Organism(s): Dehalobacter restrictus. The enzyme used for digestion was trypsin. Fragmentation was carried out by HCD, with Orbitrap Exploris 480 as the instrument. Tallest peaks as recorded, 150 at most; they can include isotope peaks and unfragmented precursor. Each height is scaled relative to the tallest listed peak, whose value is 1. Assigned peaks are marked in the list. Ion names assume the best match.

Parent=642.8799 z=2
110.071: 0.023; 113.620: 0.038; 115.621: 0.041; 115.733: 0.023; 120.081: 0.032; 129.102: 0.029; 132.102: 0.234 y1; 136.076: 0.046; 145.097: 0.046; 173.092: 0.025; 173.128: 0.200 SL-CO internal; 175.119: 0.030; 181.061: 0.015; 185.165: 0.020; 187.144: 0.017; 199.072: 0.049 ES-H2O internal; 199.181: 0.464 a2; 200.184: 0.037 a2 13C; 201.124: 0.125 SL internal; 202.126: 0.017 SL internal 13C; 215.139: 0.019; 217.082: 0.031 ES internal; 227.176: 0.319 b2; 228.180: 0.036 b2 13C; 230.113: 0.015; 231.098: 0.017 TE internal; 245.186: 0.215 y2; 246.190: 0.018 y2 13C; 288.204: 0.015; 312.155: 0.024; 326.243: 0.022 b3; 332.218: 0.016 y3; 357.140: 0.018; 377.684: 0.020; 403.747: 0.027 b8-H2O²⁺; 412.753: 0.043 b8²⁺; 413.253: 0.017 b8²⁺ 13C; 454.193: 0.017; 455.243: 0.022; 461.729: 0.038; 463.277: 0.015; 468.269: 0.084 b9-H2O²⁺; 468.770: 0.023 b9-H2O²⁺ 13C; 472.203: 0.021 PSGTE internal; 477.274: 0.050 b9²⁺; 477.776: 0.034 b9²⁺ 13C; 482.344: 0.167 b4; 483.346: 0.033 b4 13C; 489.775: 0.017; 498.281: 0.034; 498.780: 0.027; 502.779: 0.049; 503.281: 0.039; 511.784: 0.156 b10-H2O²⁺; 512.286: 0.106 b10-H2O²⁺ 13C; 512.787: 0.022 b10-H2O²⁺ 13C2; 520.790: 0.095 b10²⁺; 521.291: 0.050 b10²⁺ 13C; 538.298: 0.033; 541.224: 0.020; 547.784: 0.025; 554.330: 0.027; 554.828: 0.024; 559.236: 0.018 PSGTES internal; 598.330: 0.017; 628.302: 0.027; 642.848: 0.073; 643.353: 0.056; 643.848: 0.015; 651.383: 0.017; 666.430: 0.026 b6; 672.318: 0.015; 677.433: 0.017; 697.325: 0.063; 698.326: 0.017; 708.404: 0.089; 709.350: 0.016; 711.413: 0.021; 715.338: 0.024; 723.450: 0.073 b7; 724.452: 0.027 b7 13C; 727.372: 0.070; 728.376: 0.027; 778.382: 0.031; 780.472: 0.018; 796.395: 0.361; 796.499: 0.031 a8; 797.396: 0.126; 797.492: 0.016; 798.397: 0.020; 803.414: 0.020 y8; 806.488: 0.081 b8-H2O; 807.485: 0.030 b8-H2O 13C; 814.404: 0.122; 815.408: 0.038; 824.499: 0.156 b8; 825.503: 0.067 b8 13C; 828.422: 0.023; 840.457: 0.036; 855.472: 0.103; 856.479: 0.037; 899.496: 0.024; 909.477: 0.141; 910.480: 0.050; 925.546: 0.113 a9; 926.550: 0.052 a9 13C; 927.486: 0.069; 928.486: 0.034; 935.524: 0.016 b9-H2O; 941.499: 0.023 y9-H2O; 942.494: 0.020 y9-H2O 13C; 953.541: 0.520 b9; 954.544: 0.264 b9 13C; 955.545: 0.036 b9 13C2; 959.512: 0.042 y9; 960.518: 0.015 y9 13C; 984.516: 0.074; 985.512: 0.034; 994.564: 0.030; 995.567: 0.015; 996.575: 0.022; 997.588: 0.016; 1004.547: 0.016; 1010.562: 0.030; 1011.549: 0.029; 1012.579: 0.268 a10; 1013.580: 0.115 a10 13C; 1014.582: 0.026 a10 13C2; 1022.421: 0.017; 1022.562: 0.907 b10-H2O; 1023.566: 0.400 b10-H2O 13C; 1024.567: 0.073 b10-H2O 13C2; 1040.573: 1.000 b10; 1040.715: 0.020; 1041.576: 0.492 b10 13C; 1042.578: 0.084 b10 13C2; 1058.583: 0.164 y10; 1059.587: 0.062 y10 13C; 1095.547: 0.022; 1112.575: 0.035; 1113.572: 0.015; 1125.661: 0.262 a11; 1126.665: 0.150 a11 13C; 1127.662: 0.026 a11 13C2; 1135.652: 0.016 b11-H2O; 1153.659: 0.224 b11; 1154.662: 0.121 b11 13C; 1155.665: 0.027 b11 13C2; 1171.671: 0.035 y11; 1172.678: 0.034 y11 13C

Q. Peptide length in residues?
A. It contains 12 residues.

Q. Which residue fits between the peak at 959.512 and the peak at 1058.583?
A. The step is 99.071; valine (V) has residue mass 99.068 and matches it.

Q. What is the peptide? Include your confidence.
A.
1. ILVRPSGTESLI - 99%

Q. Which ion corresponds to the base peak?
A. Assignment for m/z 1040.573: b10, i.e. the first 10 residues (ILVRPSGTES), charge 1+.

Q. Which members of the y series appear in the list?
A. y1, y2, y3, y8, y9, y10 and y11.

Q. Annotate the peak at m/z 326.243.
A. The m/z 326.243 peak is b3, meaning the first 3 residues (ILV), charge 1+.

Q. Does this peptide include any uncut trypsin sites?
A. None present.